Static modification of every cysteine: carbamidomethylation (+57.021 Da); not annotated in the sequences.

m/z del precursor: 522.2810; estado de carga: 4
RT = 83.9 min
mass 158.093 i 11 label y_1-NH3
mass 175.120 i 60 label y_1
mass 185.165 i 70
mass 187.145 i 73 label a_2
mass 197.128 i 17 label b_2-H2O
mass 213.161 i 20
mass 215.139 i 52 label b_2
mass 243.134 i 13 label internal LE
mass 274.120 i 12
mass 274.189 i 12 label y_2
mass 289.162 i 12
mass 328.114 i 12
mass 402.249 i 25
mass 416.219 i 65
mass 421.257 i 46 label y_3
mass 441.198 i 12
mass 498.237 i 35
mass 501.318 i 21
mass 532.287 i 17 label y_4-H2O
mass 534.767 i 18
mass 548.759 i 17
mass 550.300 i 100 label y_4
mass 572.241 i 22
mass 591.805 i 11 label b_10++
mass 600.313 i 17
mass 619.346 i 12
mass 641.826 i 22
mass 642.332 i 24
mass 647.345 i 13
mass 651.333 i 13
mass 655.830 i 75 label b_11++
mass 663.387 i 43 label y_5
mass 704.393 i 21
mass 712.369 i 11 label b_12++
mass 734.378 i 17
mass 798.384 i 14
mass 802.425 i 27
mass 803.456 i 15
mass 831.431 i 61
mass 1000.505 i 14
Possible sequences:
1. TLYEHVRPEGQILEFVR: very strong
Mods: none | Elemental formula: C95H148N26O27 | Theoretical neutral mass: 2085.1007 Da | Share of listed intensity explained: 47% | Taxon: Bombyx mori | Observed mass: 2085.095 Da | Stretches of unproven order: T1-L2, Y3-G10

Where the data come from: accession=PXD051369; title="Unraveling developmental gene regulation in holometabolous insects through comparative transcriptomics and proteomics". Organism: Bombyx mori. Recorded for this sample: material: whole animal; time: pupa, day 3 post-pupation; stage: pupa. enzyme=trypsin. Run on Orbitrap Exploris 480, fragmented with HCD.